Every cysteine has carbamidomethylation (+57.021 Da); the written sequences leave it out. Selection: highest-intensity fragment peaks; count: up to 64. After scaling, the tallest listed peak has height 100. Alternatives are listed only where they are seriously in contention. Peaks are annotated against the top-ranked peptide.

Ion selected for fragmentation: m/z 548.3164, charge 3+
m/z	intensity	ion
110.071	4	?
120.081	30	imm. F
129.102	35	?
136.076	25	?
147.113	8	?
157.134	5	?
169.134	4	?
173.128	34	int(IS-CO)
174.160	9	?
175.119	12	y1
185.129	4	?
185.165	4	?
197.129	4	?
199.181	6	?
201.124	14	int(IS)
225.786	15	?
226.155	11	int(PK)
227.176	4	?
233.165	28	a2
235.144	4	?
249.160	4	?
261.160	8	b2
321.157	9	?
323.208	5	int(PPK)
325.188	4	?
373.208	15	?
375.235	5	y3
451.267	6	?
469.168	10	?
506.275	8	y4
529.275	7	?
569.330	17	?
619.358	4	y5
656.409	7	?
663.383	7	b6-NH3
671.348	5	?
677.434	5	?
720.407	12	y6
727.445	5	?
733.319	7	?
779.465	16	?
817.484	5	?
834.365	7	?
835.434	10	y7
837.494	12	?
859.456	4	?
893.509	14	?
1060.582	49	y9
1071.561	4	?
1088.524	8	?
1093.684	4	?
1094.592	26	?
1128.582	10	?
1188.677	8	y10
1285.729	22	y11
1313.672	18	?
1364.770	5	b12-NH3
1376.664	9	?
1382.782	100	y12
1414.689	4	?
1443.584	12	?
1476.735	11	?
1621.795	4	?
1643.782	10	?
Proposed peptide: IFPPKPKDTLMISR [fair] / LFPPKPKDTLMISR [speculative]
I/L variants: identical fragment masses.

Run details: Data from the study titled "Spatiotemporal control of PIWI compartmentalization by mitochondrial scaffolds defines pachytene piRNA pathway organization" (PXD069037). The sample analysed here came from Mus musculus. The sample: material: testis; genotype: wild type; time: adult; extract: immunoprecipitate. Digestion: trypsin. Acquisition instrument: Q Exactive. The peak lists were processed by MaxQuant, which moves fragments of known charge to their 1+ m/z.